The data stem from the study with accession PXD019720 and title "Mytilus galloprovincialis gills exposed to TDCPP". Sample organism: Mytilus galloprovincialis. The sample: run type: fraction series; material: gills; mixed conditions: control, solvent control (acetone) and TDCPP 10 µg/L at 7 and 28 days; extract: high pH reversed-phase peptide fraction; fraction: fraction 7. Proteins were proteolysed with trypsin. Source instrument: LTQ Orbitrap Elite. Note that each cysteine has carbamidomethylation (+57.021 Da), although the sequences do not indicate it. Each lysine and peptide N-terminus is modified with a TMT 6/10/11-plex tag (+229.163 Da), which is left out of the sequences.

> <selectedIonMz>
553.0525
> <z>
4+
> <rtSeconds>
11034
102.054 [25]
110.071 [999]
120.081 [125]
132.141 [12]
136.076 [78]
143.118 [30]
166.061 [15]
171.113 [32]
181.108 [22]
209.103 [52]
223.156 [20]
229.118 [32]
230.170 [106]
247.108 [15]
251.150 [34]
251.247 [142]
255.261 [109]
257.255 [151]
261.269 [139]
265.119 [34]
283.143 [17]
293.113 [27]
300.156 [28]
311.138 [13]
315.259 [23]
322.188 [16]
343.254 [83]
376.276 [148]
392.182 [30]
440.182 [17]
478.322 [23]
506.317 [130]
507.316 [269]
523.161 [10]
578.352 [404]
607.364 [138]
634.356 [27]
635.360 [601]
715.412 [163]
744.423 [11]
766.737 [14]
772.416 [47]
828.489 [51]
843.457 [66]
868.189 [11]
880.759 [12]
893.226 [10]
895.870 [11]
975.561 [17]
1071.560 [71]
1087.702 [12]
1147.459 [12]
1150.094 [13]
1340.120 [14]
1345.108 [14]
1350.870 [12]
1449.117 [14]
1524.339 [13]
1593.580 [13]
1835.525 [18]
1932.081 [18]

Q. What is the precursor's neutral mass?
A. Neutral mass = 4 × (m/z − 1.00728) = 2208.181 Da.

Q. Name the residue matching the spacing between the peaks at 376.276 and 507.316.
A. The step is 131.040; methionine (M) has residue mass 131.040 and matches it.

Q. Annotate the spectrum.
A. y1+ at 376.276 | y2+ at 507.316 | y3+ at 578.352 | y4+ at 715.412 | y5+ at 828.489 | y6+ at 975.561 | b1+ at 343.254 | b2+ at 506.317 | b3+ at 635.360 | b4+ at 772.416 | b5+ at 843.457 | b7+ at 1071.560 | a1+ at 315.259 | a2+ at 478.322 | a3+ at 607.364 | a4+ at 744.423 | internal-AV-CO at 143.118 | internal-AV at 171.113 | internal-HA-CO at 181.108 | internal-HA at 209.103 | internal-LH-CO at 223.156 | internal-VE at 229.118 | internal-LH at 251.150 | internal-YE-CO at 265.119 | internal-YF-CO at 283.143 | internal-YE at 293.113 | internal-AVE at 300.156 | internal-YF at 311.138 | internal-LHA at 322.188 | internal-VEY at 392.182 | internal-EYF at 440.182 | immonium E at 102.054 | immonium H at 110.071 | immonium F at 120.081 | immonium Y at 136.076 | tag ion at 230.170

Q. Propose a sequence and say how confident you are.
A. LYEHAVEYFLHAMK
Match probability: 99%

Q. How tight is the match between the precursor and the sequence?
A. Using the theoretical m/z of 553.0525, one obtains an error of +0.1 ppm.